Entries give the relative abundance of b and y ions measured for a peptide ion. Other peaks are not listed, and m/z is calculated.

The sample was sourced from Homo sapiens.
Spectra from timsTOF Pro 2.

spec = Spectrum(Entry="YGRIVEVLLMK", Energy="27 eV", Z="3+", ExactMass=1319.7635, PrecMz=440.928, msms={278.153: (412, "y2"), 377.193: (394, "b3"), 391.237: (521, "y3"), 490.277: (84, "b4"), 504.321: (324, "y4"), 550.847: (438, "y9(2+)"), 579.357: (715, "y10(2+)"), 589.346: (394, "b5"), 603.390: (412, "y5"), 718.388: (999, "b6"), 732.432: (222, "y6"), 817.457: (270, "b7"), 831.501: (299, "y7"), 930.541: (200, "b8")})

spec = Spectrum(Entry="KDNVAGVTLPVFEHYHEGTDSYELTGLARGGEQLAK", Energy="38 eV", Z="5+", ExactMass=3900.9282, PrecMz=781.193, msms={244.129: (343, "b2"), 331.234: (72, "y3"), 393.211: (456, "b8(2+)"), 457.241: (293, "b4"), 528.278: (219, "b5"), 550.315: (334, "y11(2+)"), 585.299: (556, "b6"), 600.838: (312, "y12(2+)"), 657.380: (359, "y13(2+)"), 684.367: (521, "b7"), 702.378: (125, "y7"), 721.902: (390, "y14(2+)"), 754.399: (321, "b14(2+)"), 785.415: (999, "b8"), 803.433: (400, "y15(2+)"), 846.949: (347, "y16(2+)"), 898.499: (403, "b9"), 954.987: (203, "y18(2+)"), 968.981: (215, "b17(2+)"), 983.497: (465, "y19(2+)"), 995.552: (87, "b10"), 997.492: (397, "b18(2+)"), 1048.016: (181, "b19(2+)"), 1048.019: (209, "y20(2+)"), 1099.622: (175, "y11"), 1116.548: (309, "y21(2+)"), 1198.080: (371, "y22(2+)"), 1200.670: (297, "y12"), 1266.609: (165, "y23(2+)"), 1370.731: (31, "b13")})

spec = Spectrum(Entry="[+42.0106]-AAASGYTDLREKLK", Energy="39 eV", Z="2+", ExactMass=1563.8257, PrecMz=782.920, msms={260.197: (877, "y2"), 343.161: (910, "b4"), 388.292: (845, "y3"), 400.183: (999, "b5"), 563.246: (593, "b6"), 673.436: (528, "y5"), 786.520: (487, "y6"), 901.547: (837, "y7"), 1002.594: (601, "y8"), 1048.506: (617, "b10"), 1165.658: (609, "y9"), 1177.548: (325, "b11"), 1222.679: (861, "y10"), 1305.643: (690, "b12"), 1309.711: (317, "y11"), 1418.727: (552, "b13")})

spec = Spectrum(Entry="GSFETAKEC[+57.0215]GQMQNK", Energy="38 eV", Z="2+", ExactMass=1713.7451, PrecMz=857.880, msms={520.255: (999, "y4"), 522.219: (523, "b5"), 705.335: (788, "y6"), 850.394: (632, "b8"), 865.365: (562, "y7"), 1193.540: (187, "y10")})

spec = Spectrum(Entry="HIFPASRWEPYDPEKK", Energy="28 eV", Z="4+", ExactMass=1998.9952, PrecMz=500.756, msms={248.139: (321, "b4(2+)"), 251.150: (268, "b2"), 251.155: (439, "y4(2+)"), 275.208: (250, "y2"), 398.219: (398, "b3"), 404.250: (660, "y3"), 405.224: (345, "b7(2+)"), 498.264: (318, "b8(2+)"), 501.303: (999, "y4"), 562.785: (919, "b9(2+)"), 611.312: (298, "b10(2+)"), 616.330: (180, "y5"), 674.338: (171, "y10(2+)"), 692.844: (274, "b11(2+)"), 750.357: (139, "b12(2+)"), 779.393: (277, "y6"), 801.899: (200, "y13(2+)"), 875.433: (94, "y14(2+)"), 876.446: (171, "y7")})

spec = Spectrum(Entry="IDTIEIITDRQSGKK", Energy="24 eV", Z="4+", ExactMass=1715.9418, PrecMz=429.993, msms={330.166: (728, "b3"), 443.250: (715, "b4"), 460.251: (964, "y8(2+)"), 516.793: (624, "y9(2+)"), 547.320: (902, "y5"), 572.293: (611, "b5"), 573.336: (846, "y10(2+)"), 637.857: (728, "y11(2+)"), 685.377: (458, "b6"), 694.399: (999, "y12(2+)"), 919.496: (166, "y8")})

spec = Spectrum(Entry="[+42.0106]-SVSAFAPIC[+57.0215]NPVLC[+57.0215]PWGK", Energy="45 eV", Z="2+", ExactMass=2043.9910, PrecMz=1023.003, msms={487.266: (720, "y4"), 534.256: (221, "b5"), 647.297: (720, "y5"), 702.346: (450, "b7"), 760.381: (565, "y6"), 815.430: (639, "b8"), 956.502: (426, "y8"), 1070.545: (254, "y9"), 1230.576: (999, "y10"), 1440.713: (843, "y12"), 1511.750: (720, "y13"), 1558.739: (287, "b14"), 1655.792: (328, "b15"), 1658.818: (761, "y14")})

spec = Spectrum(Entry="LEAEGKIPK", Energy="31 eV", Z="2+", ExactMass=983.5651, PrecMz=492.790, msms={243.134: (401, "b2"), 244.166: (258, "y2"), 314.171: (382, "b3"), 357.250: (406, "y3"), 443.214: (268, "b4"), 542.366: (640, "y5"), 628.330: (550, "b6"), 671.409: (588, "y6"), 741.414: (182, "b7"), 742.446: (999, "y7"), 838.467: (100, "b8"), 871.488: (483, "y8")})

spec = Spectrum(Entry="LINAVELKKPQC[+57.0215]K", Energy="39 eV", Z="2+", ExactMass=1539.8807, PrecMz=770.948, msms={307.143: (730, "y2"), 341.218: (913, "b3"), 412.255: (615, "b4"), 435.202: (913, "y3"), 511.324: (471, "b5"), 532.255: (807, "y4"), 640.366: (509, "b6"), 660.350: (999, "y5"), 753.451: (999, "b7"), 788.445: (864, "y6"), 881.545: (500, "b8"), 901.529: (778, "y7"), 1009.640: (586, "b9"), 1030.571: (288, "y8"), 1129.640: (509, "y9"), 1200.677: (577, "y10"), 1314.720: (749, "y11")})

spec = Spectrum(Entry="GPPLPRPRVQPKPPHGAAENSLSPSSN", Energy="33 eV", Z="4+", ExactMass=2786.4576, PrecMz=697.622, msms={404.178: (999, "y4"), 491.210: (495, "y5"), 662.404: (48, "b12(2+)"), 759.457: (504, "b14(2+)"), 827.986: (259, "b15(2+)"), 856.497: (118, "b16(2+)"), 1149.135: (521, "b22(2+)")})

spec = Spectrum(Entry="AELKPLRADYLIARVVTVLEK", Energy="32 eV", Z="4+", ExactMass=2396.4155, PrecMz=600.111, msms={276.155: (512, "y2"), 314.171: (187, "b3"), 497.788: (755, "b9(2+)"), 579.319: (999, "b10(2+)"), 589.356: (439, "y5"), 787.492: (471, "y7"), 978.586: (901, "y17(2+)"), 1005.099: (828, "b18(2+)"), 1061.641: (894, "b19(2+)")})